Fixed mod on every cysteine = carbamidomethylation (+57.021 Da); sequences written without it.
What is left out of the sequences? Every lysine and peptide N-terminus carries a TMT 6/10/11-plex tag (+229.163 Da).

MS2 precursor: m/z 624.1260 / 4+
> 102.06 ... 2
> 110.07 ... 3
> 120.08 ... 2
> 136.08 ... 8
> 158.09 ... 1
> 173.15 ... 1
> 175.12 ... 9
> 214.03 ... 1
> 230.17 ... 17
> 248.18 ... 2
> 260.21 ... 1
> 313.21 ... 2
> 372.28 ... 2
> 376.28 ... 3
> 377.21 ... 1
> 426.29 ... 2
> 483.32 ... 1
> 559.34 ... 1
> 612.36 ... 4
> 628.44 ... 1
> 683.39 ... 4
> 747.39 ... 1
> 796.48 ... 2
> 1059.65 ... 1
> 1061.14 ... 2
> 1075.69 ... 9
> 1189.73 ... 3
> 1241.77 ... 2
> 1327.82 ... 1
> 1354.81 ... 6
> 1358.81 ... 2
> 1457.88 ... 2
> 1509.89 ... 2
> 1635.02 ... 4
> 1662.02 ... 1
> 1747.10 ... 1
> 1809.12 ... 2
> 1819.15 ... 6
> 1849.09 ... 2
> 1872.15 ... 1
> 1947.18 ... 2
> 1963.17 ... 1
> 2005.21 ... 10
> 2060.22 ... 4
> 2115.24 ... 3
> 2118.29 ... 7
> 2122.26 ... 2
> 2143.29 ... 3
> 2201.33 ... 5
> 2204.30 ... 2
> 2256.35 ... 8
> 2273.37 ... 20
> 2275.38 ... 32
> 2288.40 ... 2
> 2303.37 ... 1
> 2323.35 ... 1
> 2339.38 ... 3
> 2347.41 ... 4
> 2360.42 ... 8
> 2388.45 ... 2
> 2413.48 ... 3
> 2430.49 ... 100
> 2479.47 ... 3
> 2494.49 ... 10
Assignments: 175.12 y1 | 1075.69 y7 | 1189.73 y8 | 1747.10 y11 | 1947.18 y13 | 377.21 b1 | 747.39 b5 | 158.09 y1-NH3 | 628.44 y3-NH3 | 426.29 b2-CH4SO | 483.32 b3-CH4SO | 612.36 b4-CH4SO | 683.39 b5-CH4SO | 796.48 b6-CH4SO | 1354.81 b9-CH4SO | 102.06 imm(E) | 136.08 imm(Y) | 230.17 intact tag
Leading candidate: M[Oxidation]LGEALSKNPGYIKLR
ID confidence: 0.90
Modifications: oxidation on M1; Theoretical neutral mass: 2492.4757 Da; Error: -0.3 ppm; Share of listed intensity explained: 21%; Bonds covered: 6 of 15; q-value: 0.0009; Observed mass: 2492.475 Da

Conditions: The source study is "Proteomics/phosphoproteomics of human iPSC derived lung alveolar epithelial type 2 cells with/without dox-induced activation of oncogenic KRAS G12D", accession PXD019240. The sample analysed here came from Homo sapiens. Conditions of this sample: strain: iPSC line with NKX2-1 GFP and SFTPC tdTomato reporters; material: iPSC-derived alveolar epithelial type 2 cells; genotype: doxycycline-inducible KRAS G12D in AAVS1; extract: whole proteome; tmt mix: doxycycline vs vehicle. Digest: trypsin. Mass spectrometer: Q Exactive HF-X. Fragment peaks have been charge-reduced to 1+ wherever their charge could be determined.